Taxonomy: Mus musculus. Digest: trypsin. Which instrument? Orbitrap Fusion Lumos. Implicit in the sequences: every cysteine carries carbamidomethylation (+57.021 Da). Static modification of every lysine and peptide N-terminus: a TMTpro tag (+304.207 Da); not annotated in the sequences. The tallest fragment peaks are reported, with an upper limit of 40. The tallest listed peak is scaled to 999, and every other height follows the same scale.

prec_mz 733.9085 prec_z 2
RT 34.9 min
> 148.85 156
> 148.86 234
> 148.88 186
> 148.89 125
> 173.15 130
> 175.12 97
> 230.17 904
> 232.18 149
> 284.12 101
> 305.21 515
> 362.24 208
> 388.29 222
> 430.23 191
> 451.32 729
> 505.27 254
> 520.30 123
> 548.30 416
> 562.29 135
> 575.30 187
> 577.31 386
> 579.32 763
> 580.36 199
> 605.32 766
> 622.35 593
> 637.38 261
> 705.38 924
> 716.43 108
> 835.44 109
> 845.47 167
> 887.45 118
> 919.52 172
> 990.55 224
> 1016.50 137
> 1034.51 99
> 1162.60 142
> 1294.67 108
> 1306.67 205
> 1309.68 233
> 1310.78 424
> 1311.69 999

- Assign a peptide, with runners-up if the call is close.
  GDAGQPGEK
Confidence: 99%
Alternative assignments: nothing close

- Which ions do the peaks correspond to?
  b4 605.32
y1 451.32
intact tag 305.21
b3 548.30
y3 637.38
y7 990.55
b1 362.24
y2 580.36
y6 919.52
y5-NH3 845.47
b8 1016.50
a3 520.30
b7 887.45
y4-H2O 716.43
internal PGE 284.12

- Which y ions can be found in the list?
  y1, y2, y3, y6 and y7.

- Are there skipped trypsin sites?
  It has none.

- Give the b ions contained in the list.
  b1, b3, b4, b7 and b8.

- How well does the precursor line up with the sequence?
  Theoretical m/z 733.9084; mass error +0.2 ppm.